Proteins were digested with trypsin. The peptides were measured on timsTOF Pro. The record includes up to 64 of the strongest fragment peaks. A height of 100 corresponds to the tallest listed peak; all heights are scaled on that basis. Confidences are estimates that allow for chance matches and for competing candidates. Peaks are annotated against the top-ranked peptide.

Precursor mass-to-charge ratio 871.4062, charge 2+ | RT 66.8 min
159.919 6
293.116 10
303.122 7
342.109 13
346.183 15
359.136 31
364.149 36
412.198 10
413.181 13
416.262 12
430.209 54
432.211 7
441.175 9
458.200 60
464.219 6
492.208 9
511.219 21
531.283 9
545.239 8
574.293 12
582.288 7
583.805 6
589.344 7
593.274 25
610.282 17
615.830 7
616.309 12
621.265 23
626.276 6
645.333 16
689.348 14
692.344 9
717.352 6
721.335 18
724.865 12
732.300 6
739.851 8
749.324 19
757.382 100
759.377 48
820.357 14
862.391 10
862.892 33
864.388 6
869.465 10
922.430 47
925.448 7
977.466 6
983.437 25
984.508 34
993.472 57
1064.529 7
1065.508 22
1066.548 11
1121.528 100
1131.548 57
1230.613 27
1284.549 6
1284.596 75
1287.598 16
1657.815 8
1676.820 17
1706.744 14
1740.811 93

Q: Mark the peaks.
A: y11 1121.528 | y12 1284.596 | b4 458.200 | y9 993.472 | a4 430.209 | y7 759.377 | y8 922.430 | p-NH3²⁺ 862.892 | b3 359.136 | a5 593.274 | b9 983.437 | b5 621.265 | b7 749.324 | a7 721.335 | y6 645.333 | y3 346.183 | b8 820.357 | y5 574.293 | p-H2O²⁺ 862.391 | y13²⁺ 692.344 | y10 1064.529

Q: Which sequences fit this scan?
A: WDGVYGAAYNAIDGNR
Reliability: firm
Not ruled out: none
Probable second peptide in the scan: YEAFVM[Oxidation]GGLPEDGLAR (2+), giving b2 293.116 | b3 364.149 | y4 416.262 | b4 511.219 | b5 610.282 | y7 757.382 | y10 984.508 | y11 1131.548 | y12 1230.613